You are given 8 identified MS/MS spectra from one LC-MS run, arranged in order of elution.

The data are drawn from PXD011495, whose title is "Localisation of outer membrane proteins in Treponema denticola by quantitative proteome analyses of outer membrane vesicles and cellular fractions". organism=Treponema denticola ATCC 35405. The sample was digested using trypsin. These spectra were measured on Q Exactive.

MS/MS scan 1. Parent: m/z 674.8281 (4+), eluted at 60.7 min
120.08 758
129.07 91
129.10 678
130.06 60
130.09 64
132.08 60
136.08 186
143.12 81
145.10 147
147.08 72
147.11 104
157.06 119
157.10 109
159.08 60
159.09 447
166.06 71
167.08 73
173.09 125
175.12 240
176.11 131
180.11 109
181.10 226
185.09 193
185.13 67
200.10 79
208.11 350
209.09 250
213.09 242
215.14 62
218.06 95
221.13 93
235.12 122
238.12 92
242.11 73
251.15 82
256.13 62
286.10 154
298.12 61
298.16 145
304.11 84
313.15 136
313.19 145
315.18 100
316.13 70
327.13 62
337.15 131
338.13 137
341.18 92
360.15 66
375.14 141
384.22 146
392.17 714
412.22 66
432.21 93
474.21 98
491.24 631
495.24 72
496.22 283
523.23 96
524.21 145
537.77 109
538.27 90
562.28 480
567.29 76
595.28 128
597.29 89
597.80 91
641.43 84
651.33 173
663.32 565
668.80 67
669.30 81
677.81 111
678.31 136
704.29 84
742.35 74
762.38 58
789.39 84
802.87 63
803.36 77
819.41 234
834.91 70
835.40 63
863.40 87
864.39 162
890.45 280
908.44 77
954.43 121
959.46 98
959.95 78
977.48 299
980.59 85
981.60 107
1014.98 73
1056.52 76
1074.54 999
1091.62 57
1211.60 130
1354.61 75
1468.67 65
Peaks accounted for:
120.08: Imm-F
129.07: int. AG
129.10: int. GV-CO
145.10: int. TA-CO
157.10: int. GV
159.08: int. GT
159.09: Imm-W
167.08: int. PS-H2O
173.09: int. TA
175.12: y1
185.09: int. PS
208.11: b2-H2O
209.09: b2-NH3
213.09: int. PD
218.06: int. GC(cam)
235.12: int. HP
238.12: int. PSA-H2O
251.15: int. IH
256.13: int. PSA
298.12: int. EW-H2O
313.15: int. PSAG
315.18: int. WK
316.13: int. EW
337.15: b3-H2O
338.13: b3-NH3
341.18: int. KPD
360.15: int. PDF
375.14: y3-NH3
392.17: y3
412.22: int. PSAGV
432.21: b7-H2O++
474.21: y4-NH3
491.24: y4
523.23: b4-H2O
524.21: b4-NH3
537.77: y11++
562.28: y5
597.29: y12-H2O++
597.80: y12-H2O++ isotope
651.33: b5-H2O
663.32: y6
677.81: b12-H2O++
678.31: b12-H2O++ isotope
802.87: b14-H2O++
803.36: b14-NH3++
819.41: y8
834.91: y17++
863.40: b7-H2O
864.39: b7-NH3
890.45: y9
908.44: y18++
977.48: y10
1056.52: y11-H2O
1074.54: y11
1211.60: y12
1354.61: b12-H2O
1468.67: b13-NH3
Likeliest peptide: QPEWKPDFGGTEIHPSAGVTAVGC(cam)R [secure, 99%]
Modified residues: carbamidomethylation on C24
Chemical formula: C118H178N34O37S
Calculated mass: 2695.2813 Da
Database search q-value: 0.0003
Source protein: glutamate formimidoyltransferase (TDE_0296, Q73QZ7)

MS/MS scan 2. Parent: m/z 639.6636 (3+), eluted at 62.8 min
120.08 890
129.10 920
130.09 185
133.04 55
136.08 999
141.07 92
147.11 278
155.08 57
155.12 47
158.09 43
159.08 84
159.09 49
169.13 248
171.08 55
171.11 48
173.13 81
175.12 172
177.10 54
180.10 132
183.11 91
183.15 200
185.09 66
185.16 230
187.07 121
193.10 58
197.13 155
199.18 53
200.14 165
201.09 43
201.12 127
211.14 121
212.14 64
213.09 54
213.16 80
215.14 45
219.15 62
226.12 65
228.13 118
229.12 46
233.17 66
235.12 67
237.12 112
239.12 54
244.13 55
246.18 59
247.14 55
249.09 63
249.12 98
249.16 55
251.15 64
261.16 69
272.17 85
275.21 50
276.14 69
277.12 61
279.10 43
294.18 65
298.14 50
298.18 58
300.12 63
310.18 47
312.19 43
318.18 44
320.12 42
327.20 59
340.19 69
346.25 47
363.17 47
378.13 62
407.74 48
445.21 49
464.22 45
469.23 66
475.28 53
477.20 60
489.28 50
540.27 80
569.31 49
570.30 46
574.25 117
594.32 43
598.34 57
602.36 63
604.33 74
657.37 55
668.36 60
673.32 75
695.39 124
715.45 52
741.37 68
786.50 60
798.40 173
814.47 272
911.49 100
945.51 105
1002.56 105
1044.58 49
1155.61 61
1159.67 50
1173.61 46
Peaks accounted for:
129.10: y1-H2O
130.09: y1-NH3
147.11: y1
159.08: a2
187.07: b2
275.21: y2
346.25: y3
407.74: y7++
475.28: y4
604.33: y5
814.47: y7
945.51: y8
1044.58: y9
1155.61: y10-H2O
1173.61: y10
Likeliest peptide: ADLPVTM(ox)EVMPLEEAKK [probable, 90%]
Modified residues: oxidation on M7
Chemical formula: C83H141N19O28S2
Calculated mass: 1915.9635 Da
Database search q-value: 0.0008
Source protein: Alanine--tRNA ligase (alaS, P61708)

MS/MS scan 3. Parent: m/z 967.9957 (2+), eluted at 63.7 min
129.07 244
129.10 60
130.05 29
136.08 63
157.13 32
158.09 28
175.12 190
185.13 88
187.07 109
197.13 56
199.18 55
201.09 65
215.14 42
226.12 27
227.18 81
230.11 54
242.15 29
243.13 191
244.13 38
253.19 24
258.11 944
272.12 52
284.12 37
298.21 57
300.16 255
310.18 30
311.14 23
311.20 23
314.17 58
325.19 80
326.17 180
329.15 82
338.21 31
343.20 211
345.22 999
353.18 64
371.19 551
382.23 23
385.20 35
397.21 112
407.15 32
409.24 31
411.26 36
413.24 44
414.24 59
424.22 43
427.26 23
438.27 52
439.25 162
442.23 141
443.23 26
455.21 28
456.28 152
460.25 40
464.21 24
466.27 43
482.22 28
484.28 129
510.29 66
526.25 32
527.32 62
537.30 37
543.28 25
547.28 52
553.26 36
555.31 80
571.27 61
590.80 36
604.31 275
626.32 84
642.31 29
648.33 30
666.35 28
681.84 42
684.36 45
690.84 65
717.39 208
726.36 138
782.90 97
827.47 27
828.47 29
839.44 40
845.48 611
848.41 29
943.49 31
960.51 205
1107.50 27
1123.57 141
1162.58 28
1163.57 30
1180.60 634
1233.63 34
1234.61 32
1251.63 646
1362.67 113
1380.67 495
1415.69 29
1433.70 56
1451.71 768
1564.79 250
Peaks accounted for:
129.07: b2
136.08: Imm-Y
157.13: int. LA-CO
158.09: y1-NH3
175.12: y1
185.13: int. LA
187.07: int. GE
199.18: int. LL-CO
201.09: int. AE
215.14: int. EL-CO
227.18: int. LL
230.11: a3
243.13: int. EL
244.13: int. DK
258.11: b3
272.12: int. AEA
298.21: int. LLA
300.16: int. GEL
314.17: int. LAE
329.15: int. AEAG
343.20: a4
345.22: y3
353.18: b4-H2O
371.19: b4
407.15: int. AGYD
413.24: int. GELL
414.24: int. DKLG
427.26: int. ELLA
443.23: y4-NH3
456.28: a5
460.25: y4
464.21: int. GYDK
466.27: b5-H2O
484.28: b5
527.32: a6
537.30: b6-H2O
547.28: y5
555.31: b6
590.80: y11++
604.31: y6
626.32: y12++
666.35: b13++
681.84: y13-H2O++
684.36: b7
690.84: y13++
717.39: y7
726.36: y14++
782.90: y15++
827.47: y8-H2O
828.47: y8-NH3
839.44: y16++
845.48: y8
943.49: y9-NH3
960.51: y9
1123.57: y10
1162.58: y11-H2O
1163.57: y11-NH3
1180.60: y11
1233.63: y12-H2O
1234.61: y12-NH3
1251.63: y12
1362.67: y13-H2O
1380.67: y13
1433.70: y14-H2O
1451.71: y14
1564.79: y15
Likeliest peptide: AGELLAEAGYDKLGSDGIR [secure, 99%]
Modified residues: none
Chemical formula: C83H135N23O30
Calculated mass: 1933.9745 Da
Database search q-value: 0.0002
Source protein: Oligopeptide/dipeptide ABC transporter, periplasmic peptide-binding protein, putative (TDE_0985, Q73P15)

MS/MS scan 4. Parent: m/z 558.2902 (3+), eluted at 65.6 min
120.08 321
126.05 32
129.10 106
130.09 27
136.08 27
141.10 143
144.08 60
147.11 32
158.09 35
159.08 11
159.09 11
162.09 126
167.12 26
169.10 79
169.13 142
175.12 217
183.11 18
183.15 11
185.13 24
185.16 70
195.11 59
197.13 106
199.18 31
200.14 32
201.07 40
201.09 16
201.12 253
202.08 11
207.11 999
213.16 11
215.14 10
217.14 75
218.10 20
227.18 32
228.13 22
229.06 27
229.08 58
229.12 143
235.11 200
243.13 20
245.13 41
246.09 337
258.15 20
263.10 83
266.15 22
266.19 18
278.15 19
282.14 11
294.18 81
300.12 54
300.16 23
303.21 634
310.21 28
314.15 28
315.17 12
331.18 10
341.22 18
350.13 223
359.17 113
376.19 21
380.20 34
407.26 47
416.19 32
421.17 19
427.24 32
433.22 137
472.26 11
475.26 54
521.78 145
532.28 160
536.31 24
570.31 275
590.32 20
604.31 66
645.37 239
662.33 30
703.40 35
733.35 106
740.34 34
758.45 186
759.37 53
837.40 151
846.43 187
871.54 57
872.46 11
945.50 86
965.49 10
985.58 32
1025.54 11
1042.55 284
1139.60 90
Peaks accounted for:
120.08: Imm-F
141.10: int. AP-CO
158.09: y1-NH3
167.12: int. PP-CO
169.10: int. AP
169.13: int. PV-CO
175.12: y1
185.13: int. IA
185.16: int. VL-CO
195.11: int. PP
197.13: int. PV
201.12: int. DI-CO
207.11: a2
213.16: int. VL
215.14: int. LE-CO
229.12: int. DI
235.11: b2
243.13: int. LE
263.10: int. FD
266.15: int. APP
294.18: int. PPV
300.16: int. DIA
303.21: y2
310.21: int. PVL
350.13: b3
407.26: int. PPVL
475.26: y4
521.78: y9++
536.31: int. PPVLE
570.31: y10++
604.31: y5
733.35: y6
846.43: y7
945.50: y8
1042.55: y9
1139.60: y10
Likeliest peptide: SFDIAPPVLEEGDKR [secure, 99%]
Modified residues: none
Chemical formula: C74H117N19O25
Calculated mass: 1671.8468 Da
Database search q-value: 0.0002
Source protein: 2,3-bisphosphoglycerate-dependent phosphoglycerate mutase (gpmA, Q73M14)
Probably mixed in: MNILLVGSGGR, 2+, precursor 558.81. Ions: b2 246.09, b3 359.17, y4 376.19, y5 433.22, b4 472.26, y6 532.28, y7 645.37, y8 758.45, y9 871.54, y10 985.58

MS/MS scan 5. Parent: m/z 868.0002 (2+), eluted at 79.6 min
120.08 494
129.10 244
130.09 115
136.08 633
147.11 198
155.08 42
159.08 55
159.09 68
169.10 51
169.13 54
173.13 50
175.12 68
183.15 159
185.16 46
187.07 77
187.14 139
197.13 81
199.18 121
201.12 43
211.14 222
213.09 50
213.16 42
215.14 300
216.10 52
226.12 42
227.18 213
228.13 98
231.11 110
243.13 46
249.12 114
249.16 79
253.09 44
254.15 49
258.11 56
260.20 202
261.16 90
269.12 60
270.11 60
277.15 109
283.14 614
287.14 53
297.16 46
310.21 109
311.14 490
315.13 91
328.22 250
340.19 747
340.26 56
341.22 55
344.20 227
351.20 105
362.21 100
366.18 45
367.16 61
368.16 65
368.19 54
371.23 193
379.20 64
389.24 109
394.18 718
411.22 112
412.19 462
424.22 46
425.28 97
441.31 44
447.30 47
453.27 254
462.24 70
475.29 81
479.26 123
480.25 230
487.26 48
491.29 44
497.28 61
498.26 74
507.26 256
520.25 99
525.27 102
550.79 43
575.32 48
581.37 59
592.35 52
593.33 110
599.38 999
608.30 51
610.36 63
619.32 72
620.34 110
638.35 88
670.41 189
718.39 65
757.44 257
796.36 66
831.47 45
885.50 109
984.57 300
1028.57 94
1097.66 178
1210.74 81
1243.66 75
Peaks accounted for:
120.08: Imm-F
129.10: y1-H2O
130.09: y1-NH3
136.08: Imm-Y
147.11: y1
159.08: int. SA
169.10: int. AP
183.15: int. PL-CO
185.16: int. IV-CO
187.14: int. TL-CO
197.13: int. TL-H2O
199.18: int. LL-CO
211.14: int. PL
213.16: int. IV
215.14: int. TL
216.10: int. QS
227.18: int. LL
228.13: int. VQ
231.11: int. FT-H2O
243.13: int. LE
249.12: int. FT
260.20: y2
269.12: int. QSA-H2O
283.14: a2
287.14: int. QSA
310.21: int. TLL-H2O
311.14: b2
328.22: int. TLL
340.19: int. PLE
340.26: int. LLI
344.20: int. FTL-H2O
362.21: int. FTL
371.23: y3-H2O
389.24: y3
394.18: b3-H2O
411.22: int. APLE
412.19: b3
441.31: int. TLLI
453.27: int. PLEI
475.29: int. FTLL
497.28: a4
507.26: b4-H2O
525.27: b4
581.37: y5-H2O
599.38: y5
610.36: a5
620.34: b5-H2O
638.35: b5
670.41: y6
757.44: y7
885.50: y8
984.57: y9
1097.66: y10
1210.74: y11
Likeliest peptide: YFTLLIVQSAPLEIK [probable, 90%]
Modified residues: none
Chemical formula: C84H135N17O22
Calculated mass: 1733.9968 Da
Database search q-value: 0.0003
Source protein: Histidine kinase/HSP90-like ATPase domain-containing protein (TDE_1121, Q73NN1)

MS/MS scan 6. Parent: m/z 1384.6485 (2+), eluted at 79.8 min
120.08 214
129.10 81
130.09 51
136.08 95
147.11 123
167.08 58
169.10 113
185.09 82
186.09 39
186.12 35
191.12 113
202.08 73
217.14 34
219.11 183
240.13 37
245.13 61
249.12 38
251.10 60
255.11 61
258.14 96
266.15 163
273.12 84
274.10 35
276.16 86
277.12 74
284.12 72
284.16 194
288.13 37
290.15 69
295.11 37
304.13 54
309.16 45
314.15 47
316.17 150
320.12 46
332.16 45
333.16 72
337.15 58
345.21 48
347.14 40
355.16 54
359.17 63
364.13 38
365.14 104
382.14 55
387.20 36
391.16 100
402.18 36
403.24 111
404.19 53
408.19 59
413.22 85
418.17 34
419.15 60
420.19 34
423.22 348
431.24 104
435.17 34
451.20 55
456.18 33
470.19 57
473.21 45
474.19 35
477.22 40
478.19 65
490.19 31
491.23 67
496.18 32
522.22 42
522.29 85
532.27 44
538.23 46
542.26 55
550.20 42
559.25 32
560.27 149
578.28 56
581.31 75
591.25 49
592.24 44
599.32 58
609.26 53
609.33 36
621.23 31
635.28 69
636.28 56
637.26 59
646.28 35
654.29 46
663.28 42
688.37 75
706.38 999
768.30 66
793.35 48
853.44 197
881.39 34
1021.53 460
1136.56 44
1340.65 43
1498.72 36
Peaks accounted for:
120.08: Imm-F
129.10: y1-H2O
130.09: y1-NH3
136.08: Imm-Y
147.11: y1
167.08: int. PS-H2O
169.10: int. PA
185.09: int. PS
186.09: int. AN
191.12: a2
202.08: int. NS
217.14: int. ML-CO
219.11: b2
245.13: int. ML
249.12: int. FE-CO
251.10: int. SY
255.11: int. ANS-H2O
258.14: y2-H2O
266.15: int. PSV-H2O
273.12: int. ANS
274.10: int. SAD
276.16: y2
277.12: int. FE
284.12: int. DPA
284.16: int. PSV
290.15: b3
295.11: int. YM
314.15: int. MLS-H2O
316.17: int. PAF
320.12: int. GFD
332.16: int. MLS
333.16: int. FAN
347.14: int. NSY-H2O
365.14: int. NSY
391.16: int. AGFD
404.19: b4
408.19: int. YML
413.22: int. PAFP
420.19: int. FANS
423.22: y3
473.21: b5-H2O
474.19: b5-NH3
491.23: b5
522.29: y4
560.27: int. PSVFE
599.32: int. PAFPSV
636.28: b6-H2O
637.26: b6-NH3
654.29: b6
688.37: y6-H2O
706.38: y6
768.30: b7-NH3
853.44: y7
881.39: b8-NH3
1021.53: y9
1136.56: y10
1340.65: y12
1498.72: y14
Likeliest peptide: AFANSYMLSADVSAGFDPAFPSVFEK [secure, 99%]
Modified residues: none
Chemical formula: C128H182N28O39S
Calculated mass: 2767.2840 Da
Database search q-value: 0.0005
Source protein: M18 family aminopeptidase (TDE_2589, Q73K28)

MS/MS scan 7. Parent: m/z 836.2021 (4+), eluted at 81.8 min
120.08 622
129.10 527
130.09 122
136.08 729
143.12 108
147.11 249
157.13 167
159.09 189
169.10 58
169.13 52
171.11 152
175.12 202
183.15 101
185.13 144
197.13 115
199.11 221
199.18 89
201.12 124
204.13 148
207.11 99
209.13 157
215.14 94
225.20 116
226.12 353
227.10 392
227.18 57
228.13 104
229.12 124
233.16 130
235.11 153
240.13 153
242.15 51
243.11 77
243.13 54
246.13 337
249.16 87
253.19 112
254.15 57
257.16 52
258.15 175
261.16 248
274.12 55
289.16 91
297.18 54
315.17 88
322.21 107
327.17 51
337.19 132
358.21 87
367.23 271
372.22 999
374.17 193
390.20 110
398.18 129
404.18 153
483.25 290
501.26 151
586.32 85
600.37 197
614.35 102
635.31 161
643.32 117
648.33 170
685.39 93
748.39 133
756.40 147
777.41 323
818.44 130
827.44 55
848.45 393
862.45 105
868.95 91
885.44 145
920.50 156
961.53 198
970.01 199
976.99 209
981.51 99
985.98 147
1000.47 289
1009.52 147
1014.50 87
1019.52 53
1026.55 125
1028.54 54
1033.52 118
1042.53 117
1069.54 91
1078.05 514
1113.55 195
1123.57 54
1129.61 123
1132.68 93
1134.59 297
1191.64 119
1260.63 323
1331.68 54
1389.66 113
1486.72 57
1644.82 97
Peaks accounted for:
120.08: Imm-F
129.10: y1-H2O
130.09: y1-NH3
136.08: Imm-Y
147.11: y1
257.16: y2-H2O
258.15: y2-NH3
327.17: int. PQT
372.22: y3
483.25: y4-H2O
501.26: y4
614.35: y5
635.31: b6
748.39: b7
777.41: y6
848.45: y7
862.45: b8
961.53: y8
976.99: b17-H2O++
981.51: a9
985.98: b17++
1009.52: b9
1033.52: b18-H2O++
1042.53: b18++
1069.54: b19-NH3++
1078.05: b19++
1134.59: b20++
1644.82: b14
Likeliest peptide: TDPAHLLNFIQQEHPQTIALILAYLEPQK [secure, 98%]
Modified residues: none
Chemical formula: C154H241N39O44
Calculated mass: 3340.7820 Da
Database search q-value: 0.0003
Source protein: Flagellar motor switch protein FliG (fliG, F7IVH0)

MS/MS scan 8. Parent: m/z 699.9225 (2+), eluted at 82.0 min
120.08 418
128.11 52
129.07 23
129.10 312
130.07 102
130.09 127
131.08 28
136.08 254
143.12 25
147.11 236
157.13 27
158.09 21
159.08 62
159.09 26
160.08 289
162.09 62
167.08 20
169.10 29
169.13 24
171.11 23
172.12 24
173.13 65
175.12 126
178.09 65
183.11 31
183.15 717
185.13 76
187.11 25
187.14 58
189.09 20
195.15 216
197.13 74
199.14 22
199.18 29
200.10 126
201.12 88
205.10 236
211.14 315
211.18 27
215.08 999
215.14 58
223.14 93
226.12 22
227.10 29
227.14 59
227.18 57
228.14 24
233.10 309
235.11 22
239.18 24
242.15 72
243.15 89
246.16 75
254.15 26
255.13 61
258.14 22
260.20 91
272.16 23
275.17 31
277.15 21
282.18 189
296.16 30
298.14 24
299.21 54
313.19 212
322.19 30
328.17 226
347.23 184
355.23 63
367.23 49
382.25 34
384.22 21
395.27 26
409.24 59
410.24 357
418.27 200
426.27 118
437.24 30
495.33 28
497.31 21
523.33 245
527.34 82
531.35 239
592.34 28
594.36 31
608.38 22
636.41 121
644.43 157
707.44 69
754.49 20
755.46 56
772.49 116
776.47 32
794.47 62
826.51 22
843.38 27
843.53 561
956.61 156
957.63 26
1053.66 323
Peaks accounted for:
129.10: y1-H2O
130.09: y1-NH3
147.11: y1
205.10: a2
215.08: b2-H2O
233.10: b2
254.15: int. LAS-H2O
260.20: y2
272.16: int. LAS
282.18: int. PIA
313.19: int. IAQ
328.17: b3-H2O
347.23: y3
355.23: int. QIL
395.27: int. LPIA
410.24: int. PIAQ
418.27: y4
426.27: int. IAQI
523.33: int. PIAQI
527.34: y10++
531.35: y5
636.41: int. PIAQIL
644.43: y6
754.49: y7-H2O
755.46: y7-NH3
772.49: y7
843.53: y8
956.61: y9
1053.66: y10
Likeliest peptide: MTLPIAQILASLK [secure, 99%]
Modified residues: none
Chemical formula: C64H115N15O17S
Calculated mass: 1397.8316 Da
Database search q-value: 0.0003
Source protein: Cytidylyltransferase domain protein (TDE_1917, Q73LE8)